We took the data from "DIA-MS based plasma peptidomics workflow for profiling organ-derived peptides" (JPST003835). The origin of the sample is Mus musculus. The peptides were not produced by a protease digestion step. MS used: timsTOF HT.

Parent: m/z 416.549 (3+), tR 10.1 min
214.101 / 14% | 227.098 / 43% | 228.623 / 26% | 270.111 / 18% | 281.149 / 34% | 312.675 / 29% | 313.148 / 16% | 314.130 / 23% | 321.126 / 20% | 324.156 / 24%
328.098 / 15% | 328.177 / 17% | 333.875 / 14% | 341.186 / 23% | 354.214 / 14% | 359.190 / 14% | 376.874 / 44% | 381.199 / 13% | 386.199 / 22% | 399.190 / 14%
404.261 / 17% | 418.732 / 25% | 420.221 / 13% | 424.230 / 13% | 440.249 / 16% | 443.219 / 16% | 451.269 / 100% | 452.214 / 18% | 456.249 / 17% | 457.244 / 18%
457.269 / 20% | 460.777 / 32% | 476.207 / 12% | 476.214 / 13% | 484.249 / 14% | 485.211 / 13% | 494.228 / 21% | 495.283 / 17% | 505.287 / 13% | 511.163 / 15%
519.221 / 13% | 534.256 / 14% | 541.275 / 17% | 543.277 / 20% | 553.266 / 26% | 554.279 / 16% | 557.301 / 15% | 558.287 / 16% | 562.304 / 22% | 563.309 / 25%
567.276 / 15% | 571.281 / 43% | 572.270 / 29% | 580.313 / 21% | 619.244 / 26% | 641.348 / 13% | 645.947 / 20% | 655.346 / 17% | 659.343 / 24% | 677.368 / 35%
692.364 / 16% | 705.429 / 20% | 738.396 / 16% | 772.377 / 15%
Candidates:
- DPTKEPEPVVH | 0.98
PTMs: none; Formula: C55H86N14O19; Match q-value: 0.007; Protein: NADH dehydrogenase [ubiquinone] 1 beta subcomplex subunit 8, mitochondrial (Ndufb8, Q9D6J5); Residues: 173-183; Species: Mus musculus; Measured neutral mass: 1246.625 Da
Matched peaks: 451.269 (y4); 571.281 (b5); 677.368 (y6); 553.266 (b5-H2O); 659.343 (y6-H2O); 324.156 (PEP internal); 314.130 (b3); 562.304 (y5-H2O); 580.313 (y5); 543.277 (a5); 456.249 (PTKE internal); 558.287 (y10-NH3++); 354.214 (y3); 399.190 (b7++)